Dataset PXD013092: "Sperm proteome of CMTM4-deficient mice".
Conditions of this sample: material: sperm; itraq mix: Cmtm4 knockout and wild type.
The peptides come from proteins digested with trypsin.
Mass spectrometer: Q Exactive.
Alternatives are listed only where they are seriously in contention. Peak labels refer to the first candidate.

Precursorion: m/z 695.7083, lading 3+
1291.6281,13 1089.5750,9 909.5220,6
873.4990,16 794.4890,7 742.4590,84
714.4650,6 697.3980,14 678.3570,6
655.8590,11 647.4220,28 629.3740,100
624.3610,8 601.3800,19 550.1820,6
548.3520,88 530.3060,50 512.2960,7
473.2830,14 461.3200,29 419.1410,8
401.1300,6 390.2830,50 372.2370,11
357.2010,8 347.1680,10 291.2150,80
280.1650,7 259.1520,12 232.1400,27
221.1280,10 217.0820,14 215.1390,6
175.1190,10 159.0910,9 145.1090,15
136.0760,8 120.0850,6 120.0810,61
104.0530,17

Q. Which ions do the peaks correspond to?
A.
m/z 291.2150: y1
m/z 390.2830: y2
m/z 461.3200: y3
m/z 548.3520: y4
m/z 647.4220: y5
m/z 794.4890: y6
m/z 909.5220: y7
m/z 259.1520: b1
m/z 372.2370: b2
m/z 473.2830: b3
m/z 530.3060: b4
m/z 629.3740: b5
m/z 742.4590: b6
m/z 873.4990: b7
m/z 1089.5750: b9
m/z 1291.6281: b11
m/z 512.2960: b4-H2O
m/z 601.3800: a5
m/z 714.4650: a6
m/z 215.1390: int. IT
m/z 217.0820: int. TD
m/z 419.1410: int. TDSD
m/z 104.0530: immonium M
m/z 120.0810: immonium F
m/z 145.1090: intact tag

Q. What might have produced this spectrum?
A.
1) [iTRAQ4plex]-NITGVLMTDSDFVSAVK[iTRAQ4plex] [0.99]

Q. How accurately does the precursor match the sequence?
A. Using the theoretical m/z of 695.7095, one obtains an error of -1.8 ppm.

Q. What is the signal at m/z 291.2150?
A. The peak at m/z 291.2150 is y1: the last residue (K), charge 1+.

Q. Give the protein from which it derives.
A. A-kinase anchor protein 4 (Akap4, Q60662), residues 391 to 407 (not unique: other genes encoding it, 1).